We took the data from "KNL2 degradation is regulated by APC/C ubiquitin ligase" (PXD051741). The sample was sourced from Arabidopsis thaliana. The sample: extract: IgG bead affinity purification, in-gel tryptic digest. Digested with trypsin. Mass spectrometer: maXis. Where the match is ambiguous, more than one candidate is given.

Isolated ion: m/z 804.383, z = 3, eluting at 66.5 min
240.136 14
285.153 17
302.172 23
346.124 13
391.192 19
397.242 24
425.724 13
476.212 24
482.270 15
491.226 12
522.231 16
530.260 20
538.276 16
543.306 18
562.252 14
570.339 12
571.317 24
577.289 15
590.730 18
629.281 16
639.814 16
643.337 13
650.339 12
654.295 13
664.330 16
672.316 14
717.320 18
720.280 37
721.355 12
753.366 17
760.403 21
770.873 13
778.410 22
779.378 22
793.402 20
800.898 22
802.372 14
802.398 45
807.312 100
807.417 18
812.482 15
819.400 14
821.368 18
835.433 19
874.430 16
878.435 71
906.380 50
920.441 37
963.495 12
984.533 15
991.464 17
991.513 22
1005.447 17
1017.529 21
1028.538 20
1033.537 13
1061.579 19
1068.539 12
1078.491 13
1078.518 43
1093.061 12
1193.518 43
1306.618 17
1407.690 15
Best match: SPLVFSFPSVSEEVVSEDDDAR
Posterior probability: 90%
PTMs: none
Chemical formula: C105H159N25O40
Monoisotopic mass: 2410.1176 Da
Share of listed intensity explained: 25%
Backbone bonds with an ion: 8 of 21
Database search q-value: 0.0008
Order taken from the database: S1-V4, F5-F7, P8-V10, S11-E13, E17-D18, D19-R22
Fragment annotation: 346.124 is internal-SEE | 397.242 is b4 | 476.212 is y4 | 629.281 is internal-PSVSEE | 720.280 is y6 | 760.403 is b7-H2O | 778.410 is b7 | 807.312 is y7 | 906.380 is y8 | 1005.447 is y9 | 1061.579 is b10